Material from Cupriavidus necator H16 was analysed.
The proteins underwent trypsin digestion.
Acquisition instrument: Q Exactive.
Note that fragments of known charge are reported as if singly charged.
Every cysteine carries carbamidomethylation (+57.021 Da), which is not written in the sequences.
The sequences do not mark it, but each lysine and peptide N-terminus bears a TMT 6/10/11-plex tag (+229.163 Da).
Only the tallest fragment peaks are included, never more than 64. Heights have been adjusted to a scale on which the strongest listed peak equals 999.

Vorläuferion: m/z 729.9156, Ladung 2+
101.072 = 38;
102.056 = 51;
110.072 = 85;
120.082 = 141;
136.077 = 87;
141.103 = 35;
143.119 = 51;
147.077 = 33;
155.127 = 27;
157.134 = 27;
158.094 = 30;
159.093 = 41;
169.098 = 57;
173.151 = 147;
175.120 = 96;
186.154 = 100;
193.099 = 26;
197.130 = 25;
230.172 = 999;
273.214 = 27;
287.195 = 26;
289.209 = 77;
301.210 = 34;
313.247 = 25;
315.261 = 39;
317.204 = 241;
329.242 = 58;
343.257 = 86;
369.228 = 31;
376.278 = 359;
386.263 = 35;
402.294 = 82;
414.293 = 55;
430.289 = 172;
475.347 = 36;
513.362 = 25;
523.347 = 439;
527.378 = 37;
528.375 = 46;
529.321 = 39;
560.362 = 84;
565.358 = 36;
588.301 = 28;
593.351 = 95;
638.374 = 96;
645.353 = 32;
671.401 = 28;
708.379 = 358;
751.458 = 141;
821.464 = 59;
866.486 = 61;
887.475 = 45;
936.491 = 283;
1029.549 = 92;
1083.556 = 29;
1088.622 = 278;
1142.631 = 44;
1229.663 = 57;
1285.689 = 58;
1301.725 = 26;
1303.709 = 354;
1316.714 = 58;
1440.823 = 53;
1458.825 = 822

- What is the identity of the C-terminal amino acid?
  The residue is lysine (K).

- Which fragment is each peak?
    376.278 y1 +K
  523.347 y2 +F
  638.374 y3 +D
  751.458 y4 +I
  866.486 y5 +D
  1029.549 y6 +Y
  1142.631 y7 +L
  317.204 b1 +S
  430.289 b2 +L
  593.351 b3 +Y
  708.379 b4 +D
  821.464 b5 +I
  936.491 b6 +D
  1083.556 b7 +F
  289.209 a1
  402.294 a2
  565.358 a3
  1458.825 precursor
  120.082 imm F
  136.077 imm Y
  230.172 cleaved tag

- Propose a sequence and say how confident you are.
  SLYDIDFK (99%)

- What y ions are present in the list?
  y1, y2, y3, y4, y5, y6 and y7.